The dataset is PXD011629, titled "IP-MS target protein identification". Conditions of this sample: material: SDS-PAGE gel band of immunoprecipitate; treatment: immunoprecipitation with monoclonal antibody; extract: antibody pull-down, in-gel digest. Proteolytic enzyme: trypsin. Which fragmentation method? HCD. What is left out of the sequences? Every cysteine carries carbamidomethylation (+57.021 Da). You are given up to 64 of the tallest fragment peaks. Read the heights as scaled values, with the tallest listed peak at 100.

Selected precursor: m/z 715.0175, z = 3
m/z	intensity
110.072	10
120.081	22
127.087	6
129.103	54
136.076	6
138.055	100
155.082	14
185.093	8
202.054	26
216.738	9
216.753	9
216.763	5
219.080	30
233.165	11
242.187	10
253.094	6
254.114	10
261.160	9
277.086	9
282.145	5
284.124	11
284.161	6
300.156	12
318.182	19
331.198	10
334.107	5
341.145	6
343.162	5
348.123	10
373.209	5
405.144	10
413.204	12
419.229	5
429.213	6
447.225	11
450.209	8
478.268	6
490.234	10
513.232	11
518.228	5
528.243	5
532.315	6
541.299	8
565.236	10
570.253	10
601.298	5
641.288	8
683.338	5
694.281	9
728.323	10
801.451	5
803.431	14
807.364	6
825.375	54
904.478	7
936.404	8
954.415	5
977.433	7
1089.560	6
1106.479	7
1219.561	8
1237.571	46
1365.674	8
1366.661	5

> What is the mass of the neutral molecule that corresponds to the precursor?
2142.031 Da, the result of (m/z minus 1.00728) times 3.

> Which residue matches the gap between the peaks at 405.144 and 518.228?
Here the gap is 113.084, a match for leucine or isoleucine (L/I) with its residue mass of 113.084.

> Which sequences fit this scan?
AM(+15.99)EGIFIKPSVEPSAGHDEL
Probability: 0.99

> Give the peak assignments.
y4+ 513.232
y5+ 570.253
y6+ 641.288
y7+ 728.323
y8+ 825.375
y9+ 954.415
y12+ 1237.571
y13+ 1365.674
y13++ 683.338
b2+ 219.080
b3+ 348.123
b4+ 405.144
b5+ 518.228
y8-H2O+ 807.364
y9-H2O+ 936.404
y12-H2O+ 1219.561
b2-CH4SO+ 155.082
b3-CH4SO+ 284.124
b4-CH4SO+ 341.145
b6-CH4SO+ 601.298
a5+ 490.234
int(EGI-H2O) 282.145
int(PSV) 284.161
int(EGI) 300.156
int(GIF) 318.182
int(M(+15.99)EG) 334.107
int(PSVE) 413.204
int(EGIF) 447.225
int(PSAGH) 450.209
int(PSAGHD) 565.236
immonium H 110.072
immonium F 120.081

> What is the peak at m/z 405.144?
Ion: b4+. m/z: 405.144. Corresponds to the first 4 residues (AMEG), charge 1+.

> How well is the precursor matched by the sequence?
Calc. m/z 715.0174, error +0.2 ppm.